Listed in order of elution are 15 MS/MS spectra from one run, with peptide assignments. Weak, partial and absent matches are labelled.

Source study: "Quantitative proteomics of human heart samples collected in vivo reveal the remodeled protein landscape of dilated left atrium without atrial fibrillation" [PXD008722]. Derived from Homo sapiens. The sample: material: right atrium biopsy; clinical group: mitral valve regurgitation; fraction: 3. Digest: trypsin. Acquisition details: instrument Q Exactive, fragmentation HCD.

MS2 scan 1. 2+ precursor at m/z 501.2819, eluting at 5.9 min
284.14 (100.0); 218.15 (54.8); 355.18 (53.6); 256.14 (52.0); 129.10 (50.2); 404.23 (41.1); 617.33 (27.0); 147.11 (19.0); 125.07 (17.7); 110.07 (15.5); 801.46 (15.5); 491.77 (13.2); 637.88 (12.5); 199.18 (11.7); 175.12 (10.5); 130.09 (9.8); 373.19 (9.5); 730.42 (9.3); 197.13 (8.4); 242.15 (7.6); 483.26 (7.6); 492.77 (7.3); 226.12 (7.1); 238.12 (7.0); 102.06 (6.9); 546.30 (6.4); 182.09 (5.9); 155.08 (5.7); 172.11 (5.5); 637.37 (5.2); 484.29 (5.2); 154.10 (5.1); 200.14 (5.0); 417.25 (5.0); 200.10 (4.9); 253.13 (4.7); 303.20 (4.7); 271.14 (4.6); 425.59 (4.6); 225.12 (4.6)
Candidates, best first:
  QAAIAEKNR via the M+1 peak (confidence 99%)
Assignments: 102.06 immonium E | 172.11 a(2) | 175.12 y(1) | 182.09 b(2)-H2O | 200.10 b(2) | 253.13 b(3)-H2O | 271.14 b(3) | 417.25 y(3) | 491.77 p-H2O^2 | 546.30 y(4) | 617.33 y(5) | 730.42 y(6) | 801.46 y(7)

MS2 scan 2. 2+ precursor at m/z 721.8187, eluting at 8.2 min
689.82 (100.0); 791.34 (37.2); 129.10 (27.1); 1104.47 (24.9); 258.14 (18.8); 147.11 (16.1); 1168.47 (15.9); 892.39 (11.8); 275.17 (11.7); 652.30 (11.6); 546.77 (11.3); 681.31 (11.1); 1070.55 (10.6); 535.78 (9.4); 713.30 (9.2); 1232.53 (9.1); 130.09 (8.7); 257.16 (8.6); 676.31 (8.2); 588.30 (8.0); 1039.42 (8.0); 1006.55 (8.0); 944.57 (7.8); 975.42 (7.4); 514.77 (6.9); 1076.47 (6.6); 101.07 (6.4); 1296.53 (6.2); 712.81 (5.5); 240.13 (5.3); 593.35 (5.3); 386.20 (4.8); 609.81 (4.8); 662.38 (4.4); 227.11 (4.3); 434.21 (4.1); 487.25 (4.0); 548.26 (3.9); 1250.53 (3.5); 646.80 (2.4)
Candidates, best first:
  SRW[+3.9949]NQDTM[+15.9949]EQK (confidence 90%)
Assignments: 101.07 immonium Q | 129.10 y(1)-H2O | 130.09 y(1)-NH3 | 147.11 y(1) | 227.11 b(2)-NH3 | 257.16 y(2)-H2O | 258.14 y(2)-NH3 | 275.17 y(2) | 386.20 y(3)-H2O | 434.21 b(3) | 487.25 y(4)-CH4SO | 548.26 b(4) | 588.30 y(5)-CH4SO | 652.30 y(5) | 676.31 b(5) | 689.82 p-CH4SO^2 | 712.81 p-H2O^2 | 713.30 p-NH3^2 | 791.34 b(6) | 892.39 b(7) | 1039.42 b(8) | 1104.47 b(9)-CH4SO | 1168.47 b(9) | 1232.53 b(10)-CH4SO | 1296.53 b(10)

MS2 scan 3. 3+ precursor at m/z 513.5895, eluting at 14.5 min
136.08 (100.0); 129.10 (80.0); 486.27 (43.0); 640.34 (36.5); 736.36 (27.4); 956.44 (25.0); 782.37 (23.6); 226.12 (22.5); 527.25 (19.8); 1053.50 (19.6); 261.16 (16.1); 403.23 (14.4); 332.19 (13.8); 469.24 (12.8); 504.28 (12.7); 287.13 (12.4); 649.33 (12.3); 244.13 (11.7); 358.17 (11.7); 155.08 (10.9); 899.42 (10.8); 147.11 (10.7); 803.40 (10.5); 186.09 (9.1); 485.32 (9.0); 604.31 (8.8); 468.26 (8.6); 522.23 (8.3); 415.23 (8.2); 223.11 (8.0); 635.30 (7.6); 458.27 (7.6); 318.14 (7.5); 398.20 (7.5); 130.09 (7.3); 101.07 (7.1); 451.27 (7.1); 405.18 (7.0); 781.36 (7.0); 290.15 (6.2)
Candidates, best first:
  KTGQAPGYS[-18.0106]YTAANK (confidence 60%)
Assignments: 101.07 immonium Q | 129.10 y(1)-H2O | 130.09 y(1)-NH3 | 136.08 immonium Y | 147.11 y(1) | 155.08 int(PG) | 186.09 int(GQ) | 226.12 int(APG) | 244.13 y(2)-NH3 | 261.16 y(2) | 287.13 int(TGQ) | 318.14 int(PGY) | 332.19 y(3) | 358.17 int(TGQA) | 398.20 b(4)-NH3 | 403.23 y(4) | 405.18 int(S[-18.0106]YTA) | 415.23 b(4) | 458.27 a(5) | 468.26 b(5)-H2O | 469.24 b(5)-NH3 | 486.27 b(5) | 504.28 y(5) | 527.25 y(10)^2 | 640.34 b(7) | 649.33 y(6)-H2O | 736.36 y(7) | 803.40 b(8) | 899.42 y(8) | 956.44 y(9) | 1053.50 y(10)

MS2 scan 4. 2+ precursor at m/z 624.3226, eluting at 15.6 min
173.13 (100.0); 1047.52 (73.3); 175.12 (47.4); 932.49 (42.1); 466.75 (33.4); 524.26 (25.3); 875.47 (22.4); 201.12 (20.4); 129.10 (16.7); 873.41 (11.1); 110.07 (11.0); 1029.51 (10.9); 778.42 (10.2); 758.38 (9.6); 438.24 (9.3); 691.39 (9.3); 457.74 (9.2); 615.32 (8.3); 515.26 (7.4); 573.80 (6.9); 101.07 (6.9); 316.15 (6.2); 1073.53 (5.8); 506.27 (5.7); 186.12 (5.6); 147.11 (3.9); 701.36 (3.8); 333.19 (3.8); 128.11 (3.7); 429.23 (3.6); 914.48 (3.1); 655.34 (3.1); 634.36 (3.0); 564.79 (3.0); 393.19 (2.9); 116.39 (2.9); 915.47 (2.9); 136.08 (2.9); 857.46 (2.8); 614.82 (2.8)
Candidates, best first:
  TVDGPSGKLW[+31.9898]R (confidence 90%)
Assignments: 173.13 a(2) | 175.12 y(1) | 186.12 int(GK) | 201.12 b(2) | 316.15 b(3) | 393.19 y(2) | 429.23 y(7)-H2O^2 | 438.24 y(7)^2 | 457.74 y(8)-H2O^2 | 466.75 y(8)^2 | 506.27 y(3) | 515.26 y(9)-H2O^2 | 524.26 y(9)^2 | 564.79 y(10)-H2O^2 | 573.80 y(10)^2 | 615.32 p-H2O^2 | 634.36 y(4) | 691.39 y(5) | 701.36 int(PSGKLW[+31.9898]) | 778.42 y(6) | 857.46 y(7)-H2O | 875.47 y(7) | 914.48 y(8)-H2O | 915.47 y(8)-NH3 | 932.49 y(8) | 1029.51 y(9)-H2O | 1047.52 y(9) | 1073.53 b(10)

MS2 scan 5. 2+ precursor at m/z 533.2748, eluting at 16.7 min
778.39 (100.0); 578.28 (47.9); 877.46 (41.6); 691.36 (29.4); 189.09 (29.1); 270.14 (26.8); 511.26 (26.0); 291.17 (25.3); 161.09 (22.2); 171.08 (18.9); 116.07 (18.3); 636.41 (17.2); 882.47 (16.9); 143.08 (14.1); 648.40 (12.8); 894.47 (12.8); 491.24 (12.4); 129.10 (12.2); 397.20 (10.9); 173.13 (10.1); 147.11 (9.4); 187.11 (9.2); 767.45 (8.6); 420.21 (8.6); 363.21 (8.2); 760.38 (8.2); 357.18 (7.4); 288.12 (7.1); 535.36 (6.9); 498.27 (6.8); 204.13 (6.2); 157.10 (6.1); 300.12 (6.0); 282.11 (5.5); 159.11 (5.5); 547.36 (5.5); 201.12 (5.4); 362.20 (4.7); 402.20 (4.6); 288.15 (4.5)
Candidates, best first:
  STVSLSAESGK (confidence 99%)
Assignments: 129.10 y(1)-H2O | 147.11 y(1) | 161.09 a(2) | 171.08 b(2)-H2O | 173.13 int(TV-CO) | 187.11 y(2)-NH3 | 189.09 b(2) | 201.12 int(TV) | 204.13 y(2) | 270.14 b(3)-H2O | 288.12 int(SAE) | 288.15 b(3) | 291.17 y(3) | 357.18 b(4)-H2O | 402.20 y(4)-H2O | 420.21 y(4) | 491.24 y(5) | 578.28 y(6) | 691.36 y(7) | 760.38 y(8)-H2O | 778.39 y(8) | 877.46 y(9)

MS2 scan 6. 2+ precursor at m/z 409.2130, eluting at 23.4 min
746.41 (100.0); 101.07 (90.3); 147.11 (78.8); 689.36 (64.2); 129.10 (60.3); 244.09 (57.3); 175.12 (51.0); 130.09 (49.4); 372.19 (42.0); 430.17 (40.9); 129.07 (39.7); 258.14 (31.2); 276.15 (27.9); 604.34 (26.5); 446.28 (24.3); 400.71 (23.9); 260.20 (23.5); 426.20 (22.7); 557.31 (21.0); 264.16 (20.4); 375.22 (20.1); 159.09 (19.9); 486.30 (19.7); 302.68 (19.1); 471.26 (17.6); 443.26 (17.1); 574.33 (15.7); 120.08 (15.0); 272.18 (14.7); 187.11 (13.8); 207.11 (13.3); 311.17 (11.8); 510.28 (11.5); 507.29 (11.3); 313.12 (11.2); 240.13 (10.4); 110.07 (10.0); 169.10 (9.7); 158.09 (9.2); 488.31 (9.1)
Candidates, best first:
  GAN[+0.9840]QWIK (confidence 99%)
Assignments: 101.07 a(2) | 129.07 b(2) | 129.10 y(1)-H2O | 130.09 y(1)-NH3 | 147.11 y(1) | 159.09 immonium W | 244.09 b(3) | 260.20 y(2) | 372.19 y(6)-NH3^2 | 430.17 int(N[+0.9840]QW) | 446.28 y(3) | 557.31 y(4)-NH3 | 574.33 y(4) | 689.36 y(5)

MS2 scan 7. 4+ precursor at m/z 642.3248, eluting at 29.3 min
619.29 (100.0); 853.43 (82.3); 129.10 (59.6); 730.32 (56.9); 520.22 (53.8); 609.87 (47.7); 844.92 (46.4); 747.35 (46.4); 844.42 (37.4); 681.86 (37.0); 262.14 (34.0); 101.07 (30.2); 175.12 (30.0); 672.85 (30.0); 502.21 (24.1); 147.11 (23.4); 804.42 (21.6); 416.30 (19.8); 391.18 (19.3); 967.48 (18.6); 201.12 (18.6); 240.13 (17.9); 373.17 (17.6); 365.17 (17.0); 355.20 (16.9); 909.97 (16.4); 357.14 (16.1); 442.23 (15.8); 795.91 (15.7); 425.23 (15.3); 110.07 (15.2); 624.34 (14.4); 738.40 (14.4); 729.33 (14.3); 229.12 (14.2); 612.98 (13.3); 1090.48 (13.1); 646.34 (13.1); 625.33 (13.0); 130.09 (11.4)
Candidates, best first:
  EKKALQEAHQQALDDLQVEEDK via the M+1 peak (confidence 99%)
Assignments: 101.07 immonium Q | 110.07 immonium H | 129.10 y(1)-H2O | 130.09 y(1)-NH3 | 147.11 y(1) | 201.12 int(LD-CO) | 229.12 int(LD) | 240.13 b(2)-H2O | 262.14 y(2) | 365.17 y(6)-H2O^2 | 373.17 y(3)-H2O | 391.18 y(3) | 442.23 int(ALQE) | 502.21 y(4)-H2O | 520.22 y(4) | 619.29 y(5) | 646.34 b(11)^2 | 672.85 b(12)-H2O^2 | 681.86 b(12)^2 | 729.33 y(6)-H2O | 730.32 y(6)-NH3 | 738.40 b(13)^2 | 747.35 y(6) | 795.91 b(14)^2 | 844.42 b(15)-H2O^2 | 844.92 b(15)-NH3^2 | 853.43 b(15)^2 | 909.97 b(16)^2 | 1090.48 y(9)

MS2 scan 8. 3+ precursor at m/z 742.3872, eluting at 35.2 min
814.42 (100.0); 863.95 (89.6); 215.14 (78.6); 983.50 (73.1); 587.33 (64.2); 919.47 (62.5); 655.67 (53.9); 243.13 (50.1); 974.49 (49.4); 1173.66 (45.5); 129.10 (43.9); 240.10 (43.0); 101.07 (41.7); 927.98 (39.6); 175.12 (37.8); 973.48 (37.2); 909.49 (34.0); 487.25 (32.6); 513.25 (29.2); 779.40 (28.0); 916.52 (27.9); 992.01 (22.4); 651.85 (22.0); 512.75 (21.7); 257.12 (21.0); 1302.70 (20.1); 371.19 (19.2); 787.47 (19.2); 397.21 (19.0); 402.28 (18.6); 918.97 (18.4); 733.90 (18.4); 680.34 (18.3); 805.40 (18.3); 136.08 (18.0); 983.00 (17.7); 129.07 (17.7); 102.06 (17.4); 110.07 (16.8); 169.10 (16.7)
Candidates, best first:
  LEQQVDD[-18.0106]LEGSLEQEKKVR (confidence 45%)
  LEQQVD[-18.0106]DLEGSLEQEKKVR (confidence 40%)
Localization is not certain.
Assignments (first sequence): 101.07 immonium Q | 102.06 immonium E | 175.12 y(1) | 215.14 a(2) | 243.13 b(2) | 257.12 int(QQ) | 371.19 b(3) | 402.28 y(3) | 587.33 y(10)^2 | 651.85 y(11)^2 | 787.47 y(6) | 814.42 y(14)^2 | 863.95 y(15)^2 | 916.52 y(7) | 918.97 y(16)-H2O^2 | 919.47 y(16)-NH3^2 | 927.98 y(16)^2 | 983.00 y(17)-H2O^2 | 983.50 y(17)-NH3^2 | 992.01 y(17)^2 | 1173.66 y(10) | 1302.70 y(11)

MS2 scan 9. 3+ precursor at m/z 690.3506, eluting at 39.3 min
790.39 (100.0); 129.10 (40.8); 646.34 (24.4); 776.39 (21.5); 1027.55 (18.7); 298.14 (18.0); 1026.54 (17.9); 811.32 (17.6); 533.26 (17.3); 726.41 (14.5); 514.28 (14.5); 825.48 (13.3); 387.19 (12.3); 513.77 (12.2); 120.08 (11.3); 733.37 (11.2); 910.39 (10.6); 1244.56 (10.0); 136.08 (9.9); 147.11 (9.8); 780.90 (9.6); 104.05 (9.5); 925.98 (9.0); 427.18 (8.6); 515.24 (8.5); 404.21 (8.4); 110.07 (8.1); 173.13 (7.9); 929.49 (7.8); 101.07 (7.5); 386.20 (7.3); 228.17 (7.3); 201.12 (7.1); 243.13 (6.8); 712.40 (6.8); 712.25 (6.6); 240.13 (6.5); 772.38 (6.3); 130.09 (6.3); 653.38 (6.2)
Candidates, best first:
  VKLEQQVDD[-18.0106]LEGSLEQEK (confidence 40%)
  VKLEQQVD[-18.0106]DLEGSLEQEK (confidence 40%)
  VKLEQQVDDLE[-18.0106]GSLEQEK (confidence 5%)
Localization is not certain.
Assignments (first sequence): 101.07 immonium Q | 129.10 y(1)-H2O | 130.09 y(1)-NH3 | 147.11 y(1) | 173.13 int(SL-CO) | 201.12 int(SL) | 228.17 b(2) | 243.13 int(LE) | 386.20 y(3)-H2O | 387.19 y(3)-NH3 | 404.21 y(3) | 515.24 y(4)-H2O | 533.26 y(4) | 646.34 y(5) | 726.41 b(6) | 733.37 y(6) | 772.38 y(7)-H2O | 790.39 y(7) | 825.48 b(7) | 1244.56 y(11)

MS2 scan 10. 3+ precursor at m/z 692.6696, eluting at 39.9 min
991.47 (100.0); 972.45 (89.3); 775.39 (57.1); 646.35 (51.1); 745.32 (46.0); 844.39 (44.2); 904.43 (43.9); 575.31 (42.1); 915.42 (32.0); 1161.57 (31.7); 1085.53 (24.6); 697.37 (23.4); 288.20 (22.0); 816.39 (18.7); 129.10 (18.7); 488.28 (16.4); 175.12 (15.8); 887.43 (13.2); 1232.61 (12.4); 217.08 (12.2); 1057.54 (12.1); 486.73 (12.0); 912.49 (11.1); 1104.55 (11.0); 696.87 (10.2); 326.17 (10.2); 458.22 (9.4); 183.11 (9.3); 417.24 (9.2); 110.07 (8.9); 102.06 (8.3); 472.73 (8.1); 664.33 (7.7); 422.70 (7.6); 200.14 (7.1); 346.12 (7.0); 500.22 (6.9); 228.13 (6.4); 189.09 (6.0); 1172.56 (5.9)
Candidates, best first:
  NRNN[+0.9840]STGVAGLSEEASAELR (confidence 40%)
  NRN[+0.9840]NSTGVAGLSEEASAELR (confidence 35%)
  N[+0.9840]RNNSTGVAGLSEEASAELR (confidence 25%)
Localization is not certain.
Assignments (first sequence): 102.06 immonium E | 175.12 y(1) | 189.09 int(ST) | 217.08 int(SE) | 228.13 int(GVA) | 288.20 y(2) | 346.12 int(SEE) | 417.24 y(3) | 422.70 b(8)^2 | 458.22 b(9)^2 | 486.73 b(10)^2 | 488.28 y(4) | 500.22 b(4) | 575.31 y(5) | 646.35 y(6) | 745.32 b(7) | 775.39 y(7) | 816.39 a(8) | 844.39 b(8) | 887.43 a(9) | 904.43 y(8) | 915.42 b(9) | 972.45 b(10) | 991.47 y(9) | 1057.54 a(11) | 1085.53 b(11) | 1104.55 y(10) | 1161.57 y(11) | 1172.56 b(12) | 1232.61 y(12)

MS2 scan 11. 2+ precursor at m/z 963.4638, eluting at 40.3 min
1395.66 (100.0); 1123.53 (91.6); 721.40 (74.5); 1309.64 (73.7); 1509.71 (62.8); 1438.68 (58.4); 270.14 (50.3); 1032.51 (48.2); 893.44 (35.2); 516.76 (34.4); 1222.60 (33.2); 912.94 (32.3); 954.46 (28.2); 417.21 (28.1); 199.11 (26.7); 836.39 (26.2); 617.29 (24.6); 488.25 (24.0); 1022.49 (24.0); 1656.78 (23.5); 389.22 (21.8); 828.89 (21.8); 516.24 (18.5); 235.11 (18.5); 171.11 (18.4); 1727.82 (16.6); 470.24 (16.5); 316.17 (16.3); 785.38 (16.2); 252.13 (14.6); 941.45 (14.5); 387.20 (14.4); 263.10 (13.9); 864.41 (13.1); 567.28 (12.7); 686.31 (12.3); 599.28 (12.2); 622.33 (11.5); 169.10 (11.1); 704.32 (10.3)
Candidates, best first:
  TPAFAESVTEGDVRW[+3.9949]EK (confidence 85%)
Assignments: 169.10 int(PA) | 171.11 a(2) | 199.11 b(2) | 252.13 b(3)-H2O | 270.14 b(3) | 316.17 int(PAF) | 387.20 int(PAFA) | 389.22 a(4) | 417.21 b(4) | 470.24 b(5)-H2O | 488.25 b(5) | 516.24 int(PAFAE) | 599.28 b(6)-H2O | 617.29 b(6) | 622.33 y(4) | 686.31 b(7)-H2O | 704.32 b(7) | 721.40 y(5) | 785.38 b(8)-H2O | 828.89 y(14)^2 | 864.41 y(15)^2 | 893.44 y(7) | 912.94 y(16)^2 | 954.46 p-H2O^2 | 1022.49 y(8) | 1123.53 y(9) | 1222.60 y(10) | 1309.64 y(11) | 1438.68 y(12) | 1509.71 y(13) | 1656.78 y(14) | 1727.82 y(15)

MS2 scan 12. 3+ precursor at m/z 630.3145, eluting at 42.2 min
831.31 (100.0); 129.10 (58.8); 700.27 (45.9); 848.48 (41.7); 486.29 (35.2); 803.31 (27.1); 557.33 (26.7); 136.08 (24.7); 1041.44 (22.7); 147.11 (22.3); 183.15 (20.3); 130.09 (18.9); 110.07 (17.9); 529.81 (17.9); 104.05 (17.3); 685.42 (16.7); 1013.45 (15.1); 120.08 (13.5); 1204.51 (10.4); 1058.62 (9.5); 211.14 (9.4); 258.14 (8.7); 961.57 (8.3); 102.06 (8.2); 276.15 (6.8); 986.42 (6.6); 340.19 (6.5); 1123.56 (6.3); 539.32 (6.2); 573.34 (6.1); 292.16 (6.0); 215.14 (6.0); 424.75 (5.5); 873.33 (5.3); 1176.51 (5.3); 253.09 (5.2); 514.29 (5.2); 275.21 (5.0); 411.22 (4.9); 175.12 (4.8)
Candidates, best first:
  C[+39.9949]VRDEGMPIYKAPLEK (confidence 70%)
Assignments: 102.06 immonium E | 104.05 immonium M | 129.10 y(1)-H2O | 130.09 y(1)-NH3 | 136.08 immonium Y | 147.11 y(1) | 183.15 int(PI-CO) | 211.14 int(PI) | 258.14 y(2)-H2O | 276.15 y(2) | 292.16 int(YK) | 340.19 int(PLE) | 411.22 int(APLE) | 424.75 y(7)^2 | 486.29 y(4) | 529.81 y(9)^2 | 539.32 y(5)-H2O | 557.33 y(5) | 573.34 int(PIYKA) | 685.42 y(6) | 700.27 b(6) | 803.31 a(7) | 831.31 b(7) | 848.48 y(7) | 961.57 y(8) | 1013.45 a(9) | 1041.44 b(9) | 1058.62 y(9) | 1176.51 a(10) | 1204.51 b(10)

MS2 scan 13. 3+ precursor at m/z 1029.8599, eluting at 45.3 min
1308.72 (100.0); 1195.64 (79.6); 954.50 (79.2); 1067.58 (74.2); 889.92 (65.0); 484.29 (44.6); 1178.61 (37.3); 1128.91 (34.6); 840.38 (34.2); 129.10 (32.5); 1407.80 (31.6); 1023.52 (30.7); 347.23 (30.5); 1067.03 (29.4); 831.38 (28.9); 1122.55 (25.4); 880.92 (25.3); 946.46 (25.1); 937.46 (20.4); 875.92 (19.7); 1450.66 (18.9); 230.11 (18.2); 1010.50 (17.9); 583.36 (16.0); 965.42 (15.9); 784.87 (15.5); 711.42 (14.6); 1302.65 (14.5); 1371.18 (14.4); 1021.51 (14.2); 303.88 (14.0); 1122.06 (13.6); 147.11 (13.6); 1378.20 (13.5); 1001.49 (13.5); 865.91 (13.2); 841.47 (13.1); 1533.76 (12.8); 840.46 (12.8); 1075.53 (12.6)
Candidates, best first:
  ASSSGSASKSDKDLETQVIQLNEQVHSLK via the M+1 peak (confidence 90%)
Assignments: 129.10 y(1)-H2O | 147.11 y(1) | 230.11 int(TQ) | 347.23 y(3) | 484.29 y(4) | 583.36 y(5) | 711.42 y(6) | 831.38 b(17)-H2O^2 | 840.38 b(17)^2 | 840.46 y(7) | 841.47 y(7) 13C | 880.92 b(18)-H2O^2 | 889.92 b(18)^2 | 937.46 y(8)-NH3 | 946.46 b(19)^2 | 954.50 y(8) | 965.42 b(11) | 1001.49 b(20)-H2O^2 | 1010.50 b(20)^2 | 1023.52 p-H2O^3 | 1067.03 b(21)^2 | 1067.58 y(9) | 1178.61 y(10)-NH3 | 1195.64 y(10) | 1308.72 y(11) | 1407.80 y(12) | 1450.66 b(15)

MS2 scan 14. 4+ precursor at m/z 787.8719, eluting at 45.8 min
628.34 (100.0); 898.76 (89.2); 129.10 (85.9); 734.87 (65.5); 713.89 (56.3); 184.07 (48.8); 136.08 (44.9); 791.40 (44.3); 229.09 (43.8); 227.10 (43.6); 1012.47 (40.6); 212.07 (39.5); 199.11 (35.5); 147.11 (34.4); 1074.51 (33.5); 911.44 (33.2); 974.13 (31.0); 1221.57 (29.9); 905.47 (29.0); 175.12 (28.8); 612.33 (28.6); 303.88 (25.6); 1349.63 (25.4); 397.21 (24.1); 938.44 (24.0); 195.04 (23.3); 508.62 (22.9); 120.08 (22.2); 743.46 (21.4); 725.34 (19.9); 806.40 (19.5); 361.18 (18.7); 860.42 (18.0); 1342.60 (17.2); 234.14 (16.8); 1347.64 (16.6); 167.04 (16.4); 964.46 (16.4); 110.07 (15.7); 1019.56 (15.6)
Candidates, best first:
  NNPEPW[+31.9898]NKLGPNDQYKFYSVNVDYSK (confidence 35%)
Assignments: 120.08 immonium F | 129.10 y(1)-H2O | 136.08 immonium Y | 147.11 y(1) | 199.11 y(3)^2 | 212.07 b(2)-NH3 | 227.10 int(PE) | 229.09 b(2) | 234.14 y(2) | 397.21 y(3) | 725.34 y(6) | 806.40 y(7)-H2O | 898.76 y(22)^3 | 911.44 y(8) | 964.46 b(16)^2 | 974.13 y(24)^3 | 1074.51 y(9) | 1221.57 y(10) | 1347.64 y(22)^2

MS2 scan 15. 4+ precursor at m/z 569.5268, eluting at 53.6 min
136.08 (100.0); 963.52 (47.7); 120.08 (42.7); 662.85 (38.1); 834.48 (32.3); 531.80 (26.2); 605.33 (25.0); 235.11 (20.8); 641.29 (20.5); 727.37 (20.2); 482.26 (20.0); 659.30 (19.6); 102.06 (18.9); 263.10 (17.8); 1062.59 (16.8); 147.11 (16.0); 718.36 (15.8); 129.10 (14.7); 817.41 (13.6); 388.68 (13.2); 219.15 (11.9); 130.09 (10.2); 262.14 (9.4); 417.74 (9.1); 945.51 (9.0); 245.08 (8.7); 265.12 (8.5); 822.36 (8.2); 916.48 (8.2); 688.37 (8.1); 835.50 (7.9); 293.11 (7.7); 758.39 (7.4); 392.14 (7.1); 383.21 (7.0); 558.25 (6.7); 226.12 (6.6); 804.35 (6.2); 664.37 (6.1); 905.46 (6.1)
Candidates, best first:
  N[+0.9840]KEQGTYEDFVEGLRVFDK (confidence 50%)
  NKEQ[+0.9840]GTYEDFVEGLRVFDK (confidence 45%)
Localization is not certain.
Assignments (first sequence): 102.06 immonium E | 120.08 immonium F | 129.10 y(1)-H2O | 130.09 y(1)-NH3 | 136.08 immonium Y | 147.11 y(1) | 226.12 b(2)-H2O | 235.11 int(DF-CO) | 245.08 int(ED) | 262.14 y(2) | 263.10 int(DF) | 265.12 int(TY) | 293.11 int(YE) | 392.14 int(EDF) | 417.74 y(7)^2 | 482.26 y(8)^2 | 531.80 y(9)^2 | 558.25 b(5) | 605.33 y(10)^2 | 641.29 b(6)-H2O | 659.30 b(6) | 662.85 y(11)^2 | 664.37 y(5) | 718.36 y(12)-H2O^2 | 727.37 y(12)^2 | 804.35 b(7)-H2O | 822.36 b(7) | 834.48 y(7) | 945.51 y(8)-H2O | 963.52 y(8) | 1062.59 y(9)